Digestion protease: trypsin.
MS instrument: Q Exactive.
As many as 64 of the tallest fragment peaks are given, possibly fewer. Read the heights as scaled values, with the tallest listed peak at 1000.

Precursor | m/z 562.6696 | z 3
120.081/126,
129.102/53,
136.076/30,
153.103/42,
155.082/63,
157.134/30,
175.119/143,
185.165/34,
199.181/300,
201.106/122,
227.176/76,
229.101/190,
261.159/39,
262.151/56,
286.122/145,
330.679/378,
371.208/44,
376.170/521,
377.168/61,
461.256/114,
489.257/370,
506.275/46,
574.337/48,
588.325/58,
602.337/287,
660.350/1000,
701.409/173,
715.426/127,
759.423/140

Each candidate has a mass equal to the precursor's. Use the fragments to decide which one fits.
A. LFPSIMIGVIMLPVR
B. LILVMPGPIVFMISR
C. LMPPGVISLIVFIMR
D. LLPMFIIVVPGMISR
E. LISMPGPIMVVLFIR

D

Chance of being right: 99%
Annotation: y6+ at 660.350 | int. PMF at 376.170 | y6++ at 330.679 | int. LPMF at 489.257 | a2+ at 199.181 | b5+ at 602.337 | int. PM at 229.101 | int. PMFIIV at 701.409 | int. PGM at 286.122 | y1+ at 175.119 | y7+ at 759.423 | b6+ at 715.426 | imm F at 120.081 | int. PM-CO at 201.106 | b2+ at 227.176 | int. PG at 155.082 | y2+ at 262.151 | y4+ at 506.275 | y7-H2O++ at 371.208 | int. FI at 261.159